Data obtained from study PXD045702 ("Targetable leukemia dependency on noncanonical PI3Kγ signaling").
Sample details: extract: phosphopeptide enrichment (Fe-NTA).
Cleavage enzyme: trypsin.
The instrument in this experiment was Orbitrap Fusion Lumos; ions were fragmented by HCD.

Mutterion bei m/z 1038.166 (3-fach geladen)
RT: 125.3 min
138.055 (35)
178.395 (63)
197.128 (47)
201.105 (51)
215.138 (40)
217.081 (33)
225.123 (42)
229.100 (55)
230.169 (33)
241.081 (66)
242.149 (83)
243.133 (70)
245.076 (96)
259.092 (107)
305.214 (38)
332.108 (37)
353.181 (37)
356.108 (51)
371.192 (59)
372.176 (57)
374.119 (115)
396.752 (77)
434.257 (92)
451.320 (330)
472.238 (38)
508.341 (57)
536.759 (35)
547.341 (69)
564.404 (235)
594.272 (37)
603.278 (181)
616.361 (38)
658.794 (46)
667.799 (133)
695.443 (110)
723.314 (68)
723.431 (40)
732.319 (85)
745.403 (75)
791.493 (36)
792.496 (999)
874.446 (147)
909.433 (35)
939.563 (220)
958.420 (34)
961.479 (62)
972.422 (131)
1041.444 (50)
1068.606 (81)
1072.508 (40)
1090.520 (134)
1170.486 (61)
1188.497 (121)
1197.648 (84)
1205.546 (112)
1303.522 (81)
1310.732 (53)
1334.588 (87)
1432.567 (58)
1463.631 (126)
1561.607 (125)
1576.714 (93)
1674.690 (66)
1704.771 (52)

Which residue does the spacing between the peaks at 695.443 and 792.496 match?
They sit 97.053 apart, and that matches proline (P) (residue mass 97.053).

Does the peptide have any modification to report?
Yes (a TMTpro tag on the N-terminus, phosphorylation on S3 and a TMTpro tag on K20).

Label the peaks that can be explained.
y1+ +K[TMTpro] (451.320), y2+ +L (564.404), y3+ +M (695.443), y4+ +P (792.496), y4++ (396.752), y5+ +F (939.563), y6+ +E (1068.606), y7+ +E (1197.648), y8+ +L (1310.732), b1+ +[TMTpro]-E (434.257), b2+ +L (547.341), b5+ +S[Phospho]EE (972.422), b7+ +SE (1188.497), b8+ +D (1303.522), b9+ +E (1432.567), b10+ +E (1561.607), b11+ +L (1674.690), b3-H3PO4+ (616.361), b4-H3PO4+ (745.403), b5-H3PO4+ (874.446), b6-H3PO4+ (961.479), b6-H2O+ (1041.444), b7-H3PO4+ (1090.520), b7-H2O+ (1170.486), b8-H3PO4+ (1205.546), b9-H3PO4+ (1334.588), b10-H3PO4+ (1463.631), b11-H3PO4+ (1576.714), b12-H3PO4+ (1704.771), int(PM-CO) (201.105), int(EL-CO) (215.138), int(ES) (217.081), int(EL-H2O) (225.123), int(PM) (229.100), int(EE-H2O) (241.081), int(LQ) (242.149), int(EL) (243.133), int(ED) (245.076), int(EE) (259.092), int(SED) (332.108), int(ELQ-H2O) (353.181), int(EDE-H2O) (356.108), int(ELQ) (371.192), int(EEL) (372.176), int(EDE) (374.119), tag ion (305.214)

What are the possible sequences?
1. [TMTpro]-ELS[Phospho]EESEDEELQLEEFPMLK[TMTpro]	99%

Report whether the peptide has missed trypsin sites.
Zero missed sites.

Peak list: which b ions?
b1, b2, b5, b7, b8, b9, b10 and b11.